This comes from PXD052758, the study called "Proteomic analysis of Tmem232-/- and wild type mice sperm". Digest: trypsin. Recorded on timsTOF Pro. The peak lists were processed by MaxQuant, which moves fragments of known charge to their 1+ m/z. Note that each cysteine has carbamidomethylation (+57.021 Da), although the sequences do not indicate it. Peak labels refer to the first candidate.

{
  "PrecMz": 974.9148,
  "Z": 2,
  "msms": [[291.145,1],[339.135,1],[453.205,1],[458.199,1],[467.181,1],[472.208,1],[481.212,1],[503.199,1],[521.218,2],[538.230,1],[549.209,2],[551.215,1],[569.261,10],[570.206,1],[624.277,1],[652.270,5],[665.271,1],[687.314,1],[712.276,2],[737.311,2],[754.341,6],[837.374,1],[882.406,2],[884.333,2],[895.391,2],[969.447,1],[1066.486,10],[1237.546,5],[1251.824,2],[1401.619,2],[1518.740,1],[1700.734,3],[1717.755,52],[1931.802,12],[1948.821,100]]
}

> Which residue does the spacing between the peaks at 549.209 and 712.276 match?
The gap equals 163.067 and corresponds to tyrosine (Y), which has a residue mass of 163.063.

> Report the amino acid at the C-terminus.
Arginine (R)

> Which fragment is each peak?
y3 +CHR	472.208
y4 +P	569.261
y6 +GQ	754.341
y7 +Q	882.406
y9 +PS	1066.486
y11 +GN	1237.546
y15	1717.755
b5	549.209
b6 +Y	712.276
y6-NH3	737.311
y15-NH3	1700.734
a5	521.218
precursor	1948.821
internal PGYY	481.212
internal PGYYG	538.230
internal PGYYGN	652.270

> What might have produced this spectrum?
  CAPGYYGNPSQGQPCHR - 99%

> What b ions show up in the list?
b5 and b6.